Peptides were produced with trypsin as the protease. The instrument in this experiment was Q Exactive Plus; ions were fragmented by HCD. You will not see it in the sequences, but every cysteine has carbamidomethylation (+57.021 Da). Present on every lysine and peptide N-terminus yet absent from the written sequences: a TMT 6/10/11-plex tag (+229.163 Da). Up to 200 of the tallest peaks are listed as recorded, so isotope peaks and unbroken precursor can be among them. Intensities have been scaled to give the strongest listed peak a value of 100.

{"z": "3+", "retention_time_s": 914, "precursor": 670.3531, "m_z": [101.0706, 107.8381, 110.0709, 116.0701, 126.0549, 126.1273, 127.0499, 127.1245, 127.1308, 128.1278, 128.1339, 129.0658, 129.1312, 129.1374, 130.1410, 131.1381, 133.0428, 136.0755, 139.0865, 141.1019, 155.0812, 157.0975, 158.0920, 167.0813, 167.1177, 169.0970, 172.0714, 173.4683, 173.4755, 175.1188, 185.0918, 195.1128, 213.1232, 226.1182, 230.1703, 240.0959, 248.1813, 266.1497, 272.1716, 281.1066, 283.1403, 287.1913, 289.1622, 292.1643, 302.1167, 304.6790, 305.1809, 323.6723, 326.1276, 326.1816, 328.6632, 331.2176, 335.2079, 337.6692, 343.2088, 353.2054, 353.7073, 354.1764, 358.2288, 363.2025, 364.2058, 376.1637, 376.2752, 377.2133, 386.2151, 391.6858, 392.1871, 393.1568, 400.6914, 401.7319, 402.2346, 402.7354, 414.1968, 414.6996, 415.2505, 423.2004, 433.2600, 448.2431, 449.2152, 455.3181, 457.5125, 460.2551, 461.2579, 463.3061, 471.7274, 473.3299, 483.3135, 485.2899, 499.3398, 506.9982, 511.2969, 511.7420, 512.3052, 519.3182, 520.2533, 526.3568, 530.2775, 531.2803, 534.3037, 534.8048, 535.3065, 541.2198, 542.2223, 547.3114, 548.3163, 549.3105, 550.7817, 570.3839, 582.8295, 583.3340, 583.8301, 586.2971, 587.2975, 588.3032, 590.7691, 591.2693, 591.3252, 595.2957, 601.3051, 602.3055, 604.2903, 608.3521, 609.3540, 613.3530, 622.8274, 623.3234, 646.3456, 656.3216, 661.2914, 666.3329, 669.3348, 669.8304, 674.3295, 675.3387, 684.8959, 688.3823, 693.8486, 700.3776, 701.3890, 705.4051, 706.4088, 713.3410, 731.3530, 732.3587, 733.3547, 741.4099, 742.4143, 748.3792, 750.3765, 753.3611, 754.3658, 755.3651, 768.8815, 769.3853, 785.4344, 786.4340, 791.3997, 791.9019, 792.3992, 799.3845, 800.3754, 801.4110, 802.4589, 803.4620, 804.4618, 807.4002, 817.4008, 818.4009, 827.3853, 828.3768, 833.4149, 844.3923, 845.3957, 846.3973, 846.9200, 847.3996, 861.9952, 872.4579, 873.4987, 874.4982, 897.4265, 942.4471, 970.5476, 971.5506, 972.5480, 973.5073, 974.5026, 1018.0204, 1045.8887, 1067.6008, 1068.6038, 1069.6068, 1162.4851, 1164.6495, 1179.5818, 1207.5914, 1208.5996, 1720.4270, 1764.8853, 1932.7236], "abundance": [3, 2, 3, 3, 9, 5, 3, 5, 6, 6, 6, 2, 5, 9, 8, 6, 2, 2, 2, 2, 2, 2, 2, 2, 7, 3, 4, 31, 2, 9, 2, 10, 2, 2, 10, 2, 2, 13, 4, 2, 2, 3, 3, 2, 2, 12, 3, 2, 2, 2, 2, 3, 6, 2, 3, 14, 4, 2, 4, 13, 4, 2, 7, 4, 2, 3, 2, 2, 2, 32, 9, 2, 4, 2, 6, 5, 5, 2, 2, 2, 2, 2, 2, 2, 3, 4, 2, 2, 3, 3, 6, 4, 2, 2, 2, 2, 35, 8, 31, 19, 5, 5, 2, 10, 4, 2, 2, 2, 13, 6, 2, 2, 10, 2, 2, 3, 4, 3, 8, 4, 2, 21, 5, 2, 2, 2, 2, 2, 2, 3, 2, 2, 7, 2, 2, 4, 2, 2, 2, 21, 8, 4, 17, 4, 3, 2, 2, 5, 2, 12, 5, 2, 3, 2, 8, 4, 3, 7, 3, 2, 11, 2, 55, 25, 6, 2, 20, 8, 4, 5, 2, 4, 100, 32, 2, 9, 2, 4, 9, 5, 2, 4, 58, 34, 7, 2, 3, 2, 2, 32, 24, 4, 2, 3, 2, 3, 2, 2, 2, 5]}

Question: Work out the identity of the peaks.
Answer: y1+ +R at 175.1188 | y3+ +PA at 343.2088 | y5+ +PA at 511.2969 | y6+ +P at 608.3521 | y6++ at 304.6790 | y7+ +P at 705.4051 | y7++ at 353.2054 | y8+ +P at 802.4589 | y8++ at 401.7319 | y9+ +A at 873.4987 | y10+ +P at 970.5476 | y11+ +P at 1067.6008 | y11++ at 534.3037 | y12+ +P at 1164.6495 | y12++ at 582.8295 | b1+ +G at 287.1913 | b2+ +A at 358.2288 | b3+ +G at 415.2505 | b4+ +N[+0.9840] at 530.2775 | b5+ +G at 587.2975 | b6+ +S at 674.3295 | b7+ +G at 731.3530 | b8+ +N at 845.3957 | b9+ +P at 942.4471 | b12+ +PPA at 1207.5914 | y1-NH3+ at 158.0920 | y3-NH3+ at 326.1816 | y6-NH3+ at 591.3252 | y7-NH3+ at 688.3823 | y8-NH3+ at 785.4344 | y18-H2O++ at 817.4008 | b6-H2O+ at 656.3216 | b7-H2O+ at 713.3410 | b8-H2O+ at 827.3853 | AG-CO internal at 101.0706 | AG internal at 129.0658 | PA-CO internal at 141.1019 | PP-CO internal at 167.1177 | PA internal at 169.0970 | GN internal at 172.0714 | PP internal at 195.1128 | PPA internal at 266.1497 | PPP internal at 292.1643 | PPPA internal at 363.2025 | PPPAP internal at 460.2551 | cleaved tag at 230.1703 | reporter ion at 126.1273 | reporter ion at 127.1245 | reporter ion at 127.1308 | reporter ion at 128.1278 | reporter ion at 128.1339 | reporter ion at 129.1312 | reporter ion at 129.1374 | reporter ion at 130.1410 | reporter ion at 131.1381 | y6++ isotope at 305.1809 | y7++ isotope at 353.7073 | PPPA internal isotope at 364.2058 | y8++ isotope at 402.2346 | y8++ 2nd isotope at 402.7354 | y5+ isotope at 512.3052 | b4+ isotope at 531.2803 | y11++ isotope at 534.8048 | y11++ 2nd isotope at 535.3065 | y12++ isotope at 583.3340 | y12++ 2nd isotope at 583.8301 | b5+ isotope at 588.3032 | y6+ isotope at 609.3540 | b6+ isotope at 675.3387 | y7+ isotope at 706.4088 | b7+ isotope at 732.3587 | y8-NH3+ isotope at 786.4340 | y8+ isotope at 803.4620 | y8+ 2nd isotope at 804.4618 | b8+ isotope at 846.3973 | b8+ 2nd isotope at 847.3996 | y9+ isotope at 874.4982 | y10+ isotope at 971.5506 | y10+ 2nd isotope at 972.5480 | y11+ isotope at 1068.6038 | y11+ 2nd isotope at 1069.6068 | b12+ isotope at 1208.5996

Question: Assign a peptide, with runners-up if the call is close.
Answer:
- GAGN[+0.9840]GSGNPPPAPPPPAPAR, probability 99%